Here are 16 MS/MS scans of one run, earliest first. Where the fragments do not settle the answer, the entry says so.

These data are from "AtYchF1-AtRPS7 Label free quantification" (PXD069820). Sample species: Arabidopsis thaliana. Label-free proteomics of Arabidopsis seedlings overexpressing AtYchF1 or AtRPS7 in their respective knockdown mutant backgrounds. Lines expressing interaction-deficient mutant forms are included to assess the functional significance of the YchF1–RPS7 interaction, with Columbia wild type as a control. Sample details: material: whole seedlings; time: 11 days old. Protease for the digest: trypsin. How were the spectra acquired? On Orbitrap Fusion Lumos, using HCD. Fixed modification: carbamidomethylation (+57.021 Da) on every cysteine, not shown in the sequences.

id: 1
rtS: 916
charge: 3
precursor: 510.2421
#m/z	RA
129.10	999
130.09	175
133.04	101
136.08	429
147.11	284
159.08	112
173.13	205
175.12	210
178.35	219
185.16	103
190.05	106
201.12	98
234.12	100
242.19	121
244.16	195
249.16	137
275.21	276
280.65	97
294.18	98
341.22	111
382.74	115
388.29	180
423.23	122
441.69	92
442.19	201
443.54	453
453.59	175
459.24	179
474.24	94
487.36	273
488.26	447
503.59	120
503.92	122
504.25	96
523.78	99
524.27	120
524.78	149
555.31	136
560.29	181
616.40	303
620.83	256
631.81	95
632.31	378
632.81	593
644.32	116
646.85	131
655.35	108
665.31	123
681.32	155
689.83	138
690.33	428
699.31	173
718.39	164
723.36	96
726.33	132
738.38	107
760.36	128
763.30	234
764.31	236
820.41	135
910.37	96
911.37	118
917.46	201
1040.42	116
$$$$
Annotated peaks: y1 +R (175.12); y3 +TF (423.23); y4 +H (560.29); y4 2+ (280.65); y5 +Y (723.36); y6 +P (820.41); y7 +P (917.46); y7 2+ (459.24); y10 3+ +HNC (443.54); b2 +SL (201.12); a2 (173.13); imm. C(cam) (133.04); imm. Y (136.08)
Suggested sequence: SLHNCPPYHTFR (confidence 99%)
Modified residues: only the fixed ones | Intensity explained: 20%
Another precursor seems to contribute: SM(ox)REEGGFEVIKK, 3+, precursor 509.26. Ions: y1 (147.11); y2 (275.21); y3 (388.29); y4 (487.36); y5 (616.40); b7 (763.30); b8 (910.37)

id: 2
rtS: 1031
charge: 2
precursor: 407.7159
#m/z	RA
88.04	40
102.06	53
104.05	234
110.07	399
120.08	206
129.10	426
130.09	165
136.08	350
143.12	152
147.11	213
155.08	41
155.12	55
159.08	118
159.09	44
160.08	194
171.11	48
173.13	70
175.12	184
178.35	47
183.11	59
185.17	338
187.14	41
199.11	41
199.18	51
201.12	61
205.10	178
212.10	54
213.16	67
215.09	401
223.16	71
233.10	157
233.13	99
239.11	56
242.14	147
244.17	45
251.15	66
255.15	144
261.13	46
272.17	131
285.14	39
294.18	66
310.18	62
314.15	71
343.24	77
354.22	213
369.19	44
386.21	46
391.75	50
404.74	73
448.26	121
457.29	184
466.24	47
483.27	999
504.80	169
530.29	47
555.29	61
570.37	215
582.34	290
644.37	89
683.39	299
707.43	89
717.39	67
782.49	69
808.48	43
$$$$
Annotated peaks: y1 +R (175.12); y2 +P (272.17); y3 +N (386.21); y4 +P (483.27); y4 2+ (242.14); y5 +V (582.34); y6 +T (683.39); b2 +MT (233.10); y2-NH3 (255.15); y3-NH3 (369.19); y4-NH3 (466.24); b2-H2O (215.09); b3-H2O (314.15); a2 (205.10); imm. M (104.05)
Suggested sequence: MTVPNPR (confidence 99%)
Modified residues: none | Intensity explained: 38%
Another precursor seems to contribute: VILSTHLGRPK, 3+, precursor 407.59. Ions: y1 (147.11); b2 (213.16); y2 (244.17); y4 (457.29); y5 (570.37); y6 (707.43); y7 (808.48)

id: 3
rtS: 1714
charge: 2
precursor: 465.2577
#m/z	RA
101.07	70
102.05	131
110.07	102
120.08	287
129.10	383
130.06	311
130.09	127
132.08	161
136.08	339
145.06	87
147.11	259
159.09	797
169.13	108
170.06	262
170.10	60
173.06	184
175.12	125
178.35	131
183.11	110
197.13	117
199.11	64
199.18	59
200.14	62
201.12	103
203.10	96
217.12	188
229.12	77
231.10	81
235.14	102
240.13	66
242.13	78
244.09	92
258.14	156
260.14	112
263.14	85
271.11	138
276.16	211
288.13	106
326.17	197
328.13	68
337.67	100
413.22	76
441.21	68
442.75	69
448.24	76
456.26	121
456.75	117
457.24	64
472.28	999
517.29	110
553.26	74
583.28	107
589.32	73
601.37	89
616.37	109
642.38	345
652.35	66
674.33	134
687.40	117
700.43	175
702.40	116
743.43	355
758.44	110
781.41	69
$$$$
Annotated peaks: y1 +K (147.11); y5 (517.29); b5 (413.22); y1-H2O (129.10); y1-NH3 (130.09); p-NH3 2+ (456.75); imm. E (102.05)
Suggested sequence: LGANGAAEVK (confidence 55%) or TLSKSHEK (confidence 5%)
The evidence is split between these peptides.

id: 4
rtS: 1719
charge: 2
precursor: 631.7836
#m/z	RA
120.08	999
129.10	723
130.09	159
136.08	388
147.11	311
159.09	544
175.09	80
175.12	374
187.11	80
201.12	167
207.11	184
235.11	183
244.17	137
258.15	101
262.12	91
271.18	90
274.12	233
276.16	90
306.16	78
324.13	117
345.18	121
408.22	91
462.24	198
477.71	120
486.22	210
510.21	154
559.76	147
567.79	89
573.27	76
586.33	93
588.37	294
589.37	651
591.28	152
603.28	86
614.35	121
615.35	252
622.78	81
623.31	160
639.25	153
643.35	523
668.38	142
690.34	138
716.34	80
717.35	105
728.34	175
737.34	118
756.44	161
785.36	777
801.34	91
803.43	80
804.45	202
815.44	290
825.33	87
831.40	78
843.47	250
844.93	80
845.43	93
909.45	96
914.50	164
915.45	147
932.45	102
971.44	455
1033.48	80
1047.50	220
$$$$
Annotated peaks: y1 +K (147.11); y2 +E (276.16); y3 +W (462.24); y4 +E (591.28); y5 +H (728.34); y6 +G (785.36); y7 +W (971.44); y7 2+ (486.22); y8 2+ +F (559.76); y9 2+ +S (603.28); b7 (801.34); y1-H2O (129.10); y1-NH3 (130.09); y2-H2O (258.15); y4-H2O (573.27); y7-NH3 2+ (477.71); b3-H2O (274.12); p-H2O 2+ (622.78); internal GHE (324.13); internal WGHE (510.21); imm. F (120.08); imm. W (159.09)
Suggested sequence: GSFWGHEWEK (confidence 99%)
Modified residues: none | Intensity explained: 46% | Protein: Ribonuclease 2 (RNS2, P42814) | Species: Arabidopsis thaliana

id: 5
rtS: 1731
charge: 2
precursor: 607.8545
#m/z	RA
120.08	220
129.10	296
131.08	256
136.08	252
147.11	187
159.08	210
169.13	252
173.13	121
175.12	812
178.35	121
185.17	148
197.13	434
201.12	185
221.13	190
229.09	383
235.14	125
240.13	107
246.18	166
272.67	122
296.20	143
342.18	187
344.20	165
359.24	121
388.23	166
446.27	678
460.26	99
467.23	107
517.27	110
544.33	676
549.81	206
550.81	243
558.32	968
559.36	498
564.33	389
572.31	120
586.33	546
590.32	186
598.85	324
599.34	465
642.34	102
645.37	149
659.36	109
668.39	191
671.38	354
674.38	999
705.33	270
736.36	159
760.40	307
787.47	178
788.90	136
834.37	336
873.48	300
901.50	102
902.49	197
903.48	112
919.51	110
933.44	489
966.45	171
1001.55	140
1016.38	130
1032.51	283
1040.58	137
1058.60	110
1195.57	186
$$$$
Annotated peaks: y1 +R (175.12); y5 (544.33); y5 2+ (272.67); y6 +D (659.36); y8 +FL (919.51); y8 2+ (460.26); y10 2+ +PV (558.32); b2 +VP (197.13); b3 +V (296.20); b6 +FLD (671.38); b10 (1040.58); y6-NH3 (642.34); y8-H2O (901.50); y8-NH3 (902.49); y9-NH3 (1001.55); y10-NH3 2+ (549.81); a2 (169.13); p-H2O 2+ (598.85); p-NH3 2+ (599.34); internal PVF (344.20); internal PVFLD (572.31); imm. F (120.08)
Suggested sequence: VPVFLDGGVRR (confidence 99%)
Modified residues: none | Intensity explained: 37%

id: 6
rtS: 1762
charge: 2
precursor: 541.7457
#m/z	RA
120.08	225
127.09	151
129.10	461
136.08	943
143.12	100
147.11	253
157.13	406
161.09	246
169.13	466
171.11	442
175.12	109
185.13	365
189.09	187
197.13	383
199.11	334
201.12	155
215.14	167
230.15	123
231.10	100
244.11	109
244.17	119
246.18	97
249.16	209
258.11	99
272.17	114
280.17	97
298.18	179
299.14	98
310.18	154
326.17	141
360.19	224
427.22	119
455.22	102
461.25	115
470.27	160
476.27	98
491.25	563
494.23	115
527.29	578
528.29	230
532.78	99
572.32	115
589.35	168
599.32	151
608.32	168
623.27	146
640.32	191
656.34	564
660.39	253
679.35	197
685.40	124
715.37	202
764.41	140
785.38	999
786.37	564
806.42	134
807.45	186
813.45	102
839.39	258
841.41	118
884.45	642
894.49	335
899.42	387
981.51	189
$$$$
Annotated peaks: y1 +R (175.12); y5 (461.25); y6 +F (608.32); y7 +A (679.35); y8 +C (839.39); b2 +GW (244.11); imm. F (120.08)
Suggested sequence: GWCAFAAGSR (confidence 90%)
Modified residues: only the fixed ones | Intensity explained: 7%
Another precursor seems to contribute: TSSFALTEVK, 2+, precursor 541.79. Ions: y1 (147.11); b2 (189.09); y2 (246.18); y4 (476.27); b5 (494.23); y5 (589.35); y6 (660.39); y8 (894.49)

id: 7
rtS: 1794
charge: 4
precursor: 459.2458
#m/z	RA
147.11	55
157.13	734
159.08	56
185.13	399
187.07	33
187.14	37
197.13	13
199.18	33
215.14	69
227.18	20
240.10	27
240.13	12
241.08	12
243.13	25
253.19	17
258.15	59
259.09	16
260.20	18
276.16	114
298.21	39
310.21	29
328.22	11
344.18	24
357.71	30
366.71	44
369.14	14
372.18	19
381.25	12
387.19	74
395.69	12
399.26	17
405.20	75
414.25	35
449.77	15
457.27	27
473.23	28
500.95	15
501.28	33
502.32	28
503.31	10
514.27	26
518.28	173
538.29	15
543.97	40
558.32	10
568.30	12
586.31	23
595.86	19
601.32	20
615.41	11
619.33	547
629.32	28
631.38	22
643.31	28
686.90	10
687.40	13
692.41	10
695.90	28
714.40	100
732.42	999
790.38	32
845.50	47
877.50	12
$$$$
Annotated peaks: y1 +K (147.11); y2 +L (260.20); y3 2+ +I (187.14); y4 +E (502.32); y5 +I (615.41); y7 +DF (877.50); y10 2+ +GKK (595.86); y11 2+ +A (631.38); y12 2+ +E (695.90); b2 +GE (187.07); y12-H2O 2+ (686.90); a2 (159.08); y12-H2O 2+ isotope (687.40)
Suggested sequence: GEEQEAGKKDFIEILK (confidence 90%)
Modified residues: none | Intensity explained: 7%
Another precursor seems to contribute: ALLTLEEK, 2+, precursor 458.77. Ions: b2 (185.13); y2 (276.16); b3 (298.21); b4 (399.26); y3 (405.20); y4 (518.28); y5 (619.33); y6 (732.42); y7 (845.50)

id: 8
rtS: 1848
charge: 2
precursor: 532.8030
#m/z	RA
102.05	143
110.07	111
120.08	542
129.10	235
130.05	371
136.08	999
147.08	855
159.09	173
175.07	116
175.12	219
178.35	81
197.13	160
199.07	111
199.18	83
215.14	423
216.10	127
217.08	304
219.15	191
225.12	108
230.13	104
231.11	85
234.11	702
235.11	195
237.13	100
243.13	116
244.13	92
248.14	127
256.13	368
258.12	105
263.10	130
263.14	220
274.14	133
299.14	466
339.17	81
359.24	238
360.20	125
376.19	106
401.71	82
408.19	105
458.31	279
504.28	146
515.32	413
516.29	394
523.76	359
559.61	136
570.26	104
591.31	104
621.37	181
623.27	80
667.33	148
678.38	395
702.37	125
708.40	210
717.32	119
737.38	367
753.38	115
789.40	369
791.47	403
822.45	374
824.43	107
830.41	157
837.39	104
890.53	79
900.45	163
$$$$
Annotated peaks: y5 (515.32); y6 +Y (678.38); y7 +L (791.47); y8 +V (890.53); b2 +SS (175.07); b3 +V (274.14); y1-H2O (129.10); b3-H2O (256.13); a2 (147.08); imm. Y (136.08)
Suggested sequence: SSVLYPASLK (confidence 90%)
Modified residues: none | Intensity explained: 28%

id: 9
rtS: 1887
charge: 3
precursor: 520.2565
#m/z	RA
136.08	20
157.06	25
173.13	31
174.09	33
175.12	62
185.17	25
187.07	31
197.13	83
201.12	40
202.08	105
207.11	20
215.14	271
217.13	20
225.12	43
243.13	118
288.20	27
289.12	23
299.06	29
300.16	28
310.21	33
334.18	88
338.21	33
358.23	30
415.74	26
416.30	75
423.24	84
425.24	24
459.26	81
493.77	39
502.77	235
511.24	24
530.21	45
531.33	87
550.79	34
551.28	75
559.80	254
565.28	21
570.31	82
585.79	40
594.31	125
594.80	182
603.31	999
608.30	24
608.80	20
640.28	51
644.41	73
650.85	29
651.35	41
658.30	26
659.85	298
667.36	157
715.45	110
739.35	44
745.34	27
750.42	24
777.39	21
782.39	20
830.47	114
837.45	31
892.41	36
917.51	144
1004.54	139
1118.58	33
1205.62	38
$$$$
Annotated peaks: y1 +R (175.12); y3 +FT (423.24); y4 +F (570.31); y5 +P (667.36); y5 2+ (334.18); y6 +D (782.39); b8 (892.41); a2 (207.11)
Suggested sequence: FSKPSTEDPFFTR (confidence 90%)
Modified residues: none | Intensity explained: 10%

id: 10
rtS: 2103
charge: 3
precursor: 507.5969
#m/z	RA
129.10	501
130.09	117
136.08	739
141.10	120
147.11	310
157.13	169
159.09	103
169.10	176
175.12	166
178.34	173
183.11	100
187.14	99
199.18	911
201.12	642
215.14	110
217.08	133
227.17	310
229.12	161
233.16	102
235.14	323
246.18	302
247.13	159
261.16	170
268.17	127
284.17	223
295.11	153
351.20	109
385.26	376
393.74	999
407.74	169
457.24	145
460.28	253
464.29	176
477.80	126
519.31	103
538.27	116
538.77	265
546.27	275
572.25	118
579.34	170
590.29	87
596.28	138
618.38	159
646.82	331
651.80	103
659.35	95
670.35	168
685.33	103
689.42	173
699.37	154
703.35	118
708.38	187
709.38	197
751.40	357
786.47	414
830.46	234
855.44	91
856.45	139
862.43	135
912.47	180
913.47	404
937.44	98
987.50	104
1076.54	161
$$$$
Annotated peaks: y1 +K (147.11); y2 +H (284.17); y4 +FD (546.27); y5 +I (659.35); y7 +DY (937.44); y9 2+ +NK (590.29); b2 +DL (229.12); b6 (699.37); b7 +Y (862.43); y1-H2O (129.10); y1-NH3 (130.09); a2 (201.12); imm. Y (136.08)
Suggested sequence: DLLNKDYIFDHK (confidence 99%)
Modified residues: none | Intensity explained: 25% | Protein: Mitochondrial outer membrane protein porin 4 (VDAC4, Q9FKM2) | Species: Arabidopsis thaliana
Another precursor seems to contribute: ILTDYGFEGHPLR, 3+, precursor 506.60. Ions: y1 (175.12); b2 (227.17); y3 (385.26); y5 (579.34); y6 (708.38); y7 (855.44); y8 (912.47)

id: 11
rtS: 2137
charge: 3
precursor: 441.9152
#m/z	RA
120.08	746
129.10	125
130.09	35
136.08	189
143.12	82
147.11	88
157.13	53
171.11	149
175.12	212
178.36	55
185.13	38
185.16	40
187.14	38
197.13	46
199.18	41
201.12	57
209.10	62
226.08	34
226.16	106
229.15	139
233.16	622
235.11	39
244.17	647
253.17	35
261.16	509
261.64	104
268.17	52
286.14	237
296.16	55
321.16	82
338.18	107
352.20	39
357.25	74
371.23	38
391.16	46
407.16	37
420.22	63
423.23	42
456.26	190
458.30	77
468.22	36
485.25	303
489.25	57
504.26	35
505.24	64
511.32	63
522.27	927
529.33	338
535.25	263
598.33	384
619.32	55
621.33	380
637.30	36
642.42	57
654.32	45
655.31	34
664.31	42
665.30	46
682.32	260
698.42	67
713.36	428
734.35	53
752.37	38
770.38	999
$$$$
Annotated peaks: y1 +K (147.11); y2 +P (244.17); y3 +L (357.25); y4 +T (458.30); y5 +A (529.33); y6 +I (642.42); b3 +KYQ (420.22); b4 +D (535.25); b5 +F (682.32); y1-H2O (129.10); y1-NH3 (130.09); y2-H2O (226.16); y5-H2O (511.32); b5-H2O (664.31); b5-NH3 (665.30); a5 (654.32); internal QDF (391.16); internal YQD (407.16); imm. F (120.08); imm. Y (136.08)
Suggested sequence: KYQDFIATLPK (confidence 99%)
Modified residues: none | Intensity explained: 32%

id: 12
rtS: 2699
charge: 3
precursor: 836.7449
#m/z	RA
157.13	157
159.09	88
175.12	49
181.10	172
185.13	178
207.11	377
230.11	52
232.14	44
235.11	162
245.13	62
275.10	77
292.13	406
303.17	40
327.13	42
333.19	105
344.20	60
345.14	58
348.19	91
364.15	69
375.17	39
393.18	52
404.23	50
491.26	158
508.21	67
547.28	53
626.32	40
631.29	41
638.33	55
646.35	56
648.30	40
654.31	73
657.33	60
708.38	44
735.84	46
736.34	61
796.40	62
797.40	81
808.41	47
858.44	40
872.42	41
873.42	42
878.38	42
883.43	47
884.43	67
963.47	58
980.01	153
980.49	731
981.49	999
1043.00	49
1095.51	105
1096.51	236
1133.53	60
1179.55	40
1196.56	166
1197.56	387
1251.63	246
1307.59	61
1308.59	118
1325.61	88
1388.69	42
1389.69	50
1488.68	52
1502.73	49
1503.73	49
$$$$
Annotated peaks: y1 +R (175.12); y2 +G (232.14); y3 2+ +E (181.10); y5 +SV (547.28); y6 +V (646.35); y11 (1251.63); y11 2+ (626.32); y12 +H (1388.69); y13 +N (1502.73); y14 2+ +I (808.41); y17 2+ +PFV (980.01); b2 +SF (235.11); b3 +E (364.15); b17 2+ (981.49); a2 (207.11); internal PFV (344.20); internal PFVINH (708.38); y12 isotope (1389.69); y13 isotope (1503.73)
Suggested sequence: SFEADPFVINHPEEHLVSVEGR (confidence 99%)
Modified residues: none | Intensity explained: 37%

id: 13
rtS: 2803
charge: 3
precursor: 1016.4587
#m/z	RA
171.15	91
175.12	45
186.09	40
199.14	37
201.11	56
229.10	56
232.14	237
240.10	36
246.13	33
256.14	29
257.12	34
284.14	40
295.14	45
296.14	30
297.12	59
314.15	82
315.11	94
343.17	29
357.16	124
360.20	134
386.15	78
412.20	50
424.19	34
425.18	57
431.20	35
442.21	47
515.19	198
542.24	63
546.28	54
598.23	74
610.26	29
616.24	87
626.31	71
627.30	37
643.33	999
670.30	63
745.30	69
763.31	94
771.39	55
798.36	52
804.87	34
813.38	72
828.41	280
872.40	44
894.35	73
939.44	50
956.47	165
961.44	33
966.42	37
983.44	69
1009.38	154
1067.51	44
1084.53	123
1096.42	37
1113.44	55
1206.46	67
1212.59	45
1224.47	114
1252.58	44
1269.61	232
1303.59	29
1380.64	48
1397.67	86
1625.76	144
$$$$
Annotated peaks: y1 +R (175.12); y2 +G (232.14); y3 +Q (360.20); y4 +W (546.28); y5 +P (643.33); y6 +Q (771.39); y7 +G (828.41); y8 +Q (956.47); y9 +Q (1084.53); y10 +Q (1212.59); y11 +G (1269.61); y12 +Q (1397.67); y14 +PM (1625.76); y14 2+ (813.38); y26 3+ (983.44); b2 +VV (199.14); b9 (961.44); y3-NH3 (343.17); y5-NH3 (626.31); y8-NH3 (939.44); y9-NH3 (1067.51); y11-NH3 (1252.58); y12-NH3 (1380.64); y14-NH3 2+ (804.87); a2 (171.15); internal QG (186.09); internal PM-CO (201.11); internal PM (229.10); internal PW-CO (256.14); internal QQ (257.12); internal PW (284.14); internal QGQ (314.15); internal PGC (315.11); internal QPM (357.16); internal PGCA (386.15); internal QPW (412.20); internal QGQQ (442.21); internal PGCAE (515.19); internal PMQGQ (542.24); internal PGCAET (616.24); internal PMQGQQ (670.30)
Suggested sequence: VVPGCAETFMDSQPMQGQQQGQPWQGR (confidence 99%)
Modified residues: only the fixed ones | Intensity explained: 77%

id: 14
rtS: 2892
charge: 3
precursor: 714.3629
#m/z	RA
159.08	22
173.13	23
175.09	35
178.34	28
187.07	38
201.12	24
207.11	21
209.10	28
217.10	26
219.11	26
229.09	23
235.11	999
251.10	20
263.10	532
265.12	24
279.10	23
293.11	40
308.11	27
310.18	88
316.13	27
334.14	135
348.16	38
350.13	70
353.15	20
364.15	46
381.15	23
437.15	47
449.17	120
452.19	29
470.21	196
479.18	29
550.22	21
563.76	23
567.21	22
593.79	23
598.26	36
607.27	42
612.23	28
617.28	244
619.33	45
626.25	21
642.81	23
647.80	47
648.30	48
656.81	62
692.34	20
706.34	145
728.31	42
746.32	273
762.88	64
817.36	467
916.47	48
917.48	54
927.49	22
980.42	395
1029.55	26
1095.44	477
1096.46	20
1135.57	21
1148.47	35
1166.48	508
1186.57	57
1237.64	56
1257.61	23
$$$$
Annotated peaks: b2 +HA (209.10); b10 2+ (563.76); b11 2+ +S (607.27); b12 2+ +V (656.81); b13 2+ +V (706.34); b14 2+ +L (762.88); y2-H2O (159.08); b11-H2O 2+ (598.26); b12-H2O 2+ (647.80); b12-H2O 2+ isotope (648.30)
Suggested sequence: HAFGLGEHYNSVVLVNNITG (confidence 90%)
Modified residues: none | Intensity explained: 8%
Another precursor seems to contribute: DFADYAEFCYK, 2+, precursor 714.79. Ions: b2 (263.10); y2 (310.18); b3 (334.14); b4 (449.17); y3 (470.21); b5 (612.23); y4 (617.28); y5 (746.32); y6 (817.36); y7 (980.42); y8 (1095.44); y9 (1166.48)

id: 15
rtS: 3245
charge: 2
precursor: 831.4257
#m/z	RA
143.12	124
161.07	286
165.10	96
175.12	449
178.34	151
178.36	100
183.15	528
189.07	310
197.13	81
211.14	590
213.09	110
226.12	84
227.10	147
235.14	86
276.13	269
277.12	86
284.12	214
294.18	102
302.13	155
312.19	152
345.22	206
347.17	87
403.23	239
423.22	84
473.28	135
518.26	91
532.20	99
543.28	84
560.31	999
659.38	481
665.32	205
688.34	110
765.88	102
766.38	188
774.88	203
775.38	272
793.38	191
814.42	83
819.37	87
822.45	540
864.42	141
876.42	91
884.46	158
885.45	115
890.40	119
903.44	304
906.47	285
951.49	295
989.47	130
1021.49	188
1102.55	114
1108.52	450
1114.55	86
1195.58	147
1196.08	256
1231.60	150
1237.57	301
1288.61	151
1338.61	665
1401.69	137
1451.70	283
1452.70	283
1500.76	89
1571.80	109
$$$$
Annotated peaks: y1 +R (175.12); y3 +LD (403.23); y4 +D (518.26); y5 +F (665.32); y6 +Q (793.38); y7 +L (906.47); y8 +D (1021.49); y9 +S (1108.52); y10 +E (1237.57); y11 +T (1338.61); y12 +L (1451.70); y13 2+ +P (774.88); b2 +IP (211.14); y13-H2O 2+ (765.88); a2 (183.15); internal PLT-H2O (294.18); internal PLT (312.19); y13-H2O 2+ isotope (766.38); y13 2+ isotope (775.38); y12 isotope (1452.70)
Suggested sequence: IPLTESDLQFDLDR (confidence 99%)
Modified residues: none | Intensity explained: 42%
Another precursor seems to contribute: GMVDSVFQAPMGTGTHHAVLSSYEYVSQGLR, 4+, precursor 831.90. Ions: b2 (189.07); y3 (345.22); y4 (473.28); y5 (560.31); y6 (659.38); y7 (822.45); y8 (951.49); y9 (1114.55); y11 (1288.61); y12 (1401.69); y13 (1500.76); y14 (1571.80)

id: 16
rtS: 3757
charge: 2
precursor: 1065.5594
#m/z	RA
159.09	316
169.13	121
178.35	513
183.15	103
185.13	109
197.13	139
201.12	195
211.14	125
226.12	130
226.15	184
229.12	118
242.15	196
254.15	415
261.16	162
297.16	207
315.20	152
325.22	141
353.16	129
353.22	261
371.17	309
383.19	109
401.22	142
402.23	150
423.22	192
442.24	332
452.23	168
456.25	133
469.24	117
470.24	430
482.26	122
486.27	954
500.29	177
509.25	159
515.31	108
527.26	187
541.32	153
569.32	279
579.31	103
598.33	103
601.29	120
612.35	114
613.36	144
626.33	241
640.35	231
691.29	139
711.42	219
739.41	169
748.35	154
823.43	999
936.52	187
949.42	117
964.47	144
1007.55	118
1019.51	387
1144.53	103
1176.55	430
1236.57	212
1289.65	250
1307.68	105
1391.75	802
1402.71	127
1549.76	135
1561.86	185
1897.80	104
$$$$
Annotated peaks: y2 +NK (261.16); y4 +PQ (486.27); y5 +D (601.29); y8 +SYI (964.47); y10 +PD (1176.55); y12 +IL (1402.71); b2 +DL (229.12); b4 +PG (383.19); b5 +V (482.26); y4-NH3 (469.24); a2 (201.12); internal PGV (254.15); internal PGVV (353.22); internal PGVVF (500.29); internal PDSYID (691.29)
Suggested sequence: DLPGVVFILPDSYIDPQNK (confidence 99%)
Modified residues: none | Intensity explained: 26%